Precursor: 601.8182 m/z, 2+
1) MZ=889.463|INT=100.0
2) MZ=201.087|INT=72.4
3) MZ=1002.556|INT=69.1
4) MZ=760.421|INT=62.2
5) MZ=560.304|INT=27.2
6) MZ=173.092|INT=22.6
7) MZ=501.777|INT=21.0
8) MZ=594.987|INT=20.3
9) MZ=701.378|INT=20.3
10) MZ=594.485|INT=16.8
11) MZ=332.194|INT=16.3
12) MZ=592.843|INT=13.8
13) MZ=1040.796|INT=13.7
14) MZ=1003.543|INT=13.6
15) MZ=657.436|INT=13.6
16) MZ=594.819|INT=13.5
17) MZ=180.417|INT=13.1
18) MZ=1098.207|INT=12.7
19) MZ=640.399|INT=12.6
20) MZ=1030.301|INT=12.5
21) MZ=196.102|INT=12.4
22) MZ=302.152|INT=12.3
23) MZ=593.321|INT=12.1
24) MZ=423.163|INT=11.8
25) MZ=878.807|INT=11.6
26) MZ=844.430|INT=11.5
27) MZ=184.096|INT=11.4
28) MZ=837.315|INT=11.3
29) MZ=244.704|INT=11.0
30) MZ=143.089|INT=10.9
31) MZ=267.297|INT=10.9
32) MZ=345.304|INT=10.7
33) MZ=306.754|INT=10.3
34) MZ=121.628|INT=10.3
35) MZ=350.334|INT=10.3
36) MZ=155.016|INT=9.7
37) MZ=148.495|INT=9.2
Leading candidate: AEIESIK[Succinyl]NAK
P(correct): 80%
Runners-up: AEIESIKNAK[Succinyl], 20%
The doubt is over which residue is modified.
Protein match: Heat shock protein 78, mitochondrial (HSP78, P33416) | Location: 402-411 | Organism: Saccharomyces cerevisiae
Fragment assignments, assuming the first: y_3+ at 332.194 | y_4+ at 560.304 | y_6+ at 760.421 | y_7+ at 889.463 | y_8+ at 1002.556 | y_8++ at 501.777 | b_2+ at 201.087 | a_2+ at 173.092

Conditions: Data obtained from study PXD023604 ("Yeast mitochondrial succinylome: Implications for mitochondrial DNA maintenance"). The sample is from Saccharomyces cerevisiae. Recorded for this sample: material: mitochondria (mitoplasts); genotype: wild type; extract: anti-succinyllysine enrichment. The proteins underwent trypsin digestion. Spectra from LTQ Orbitrap Elite, fragmentation method HCD.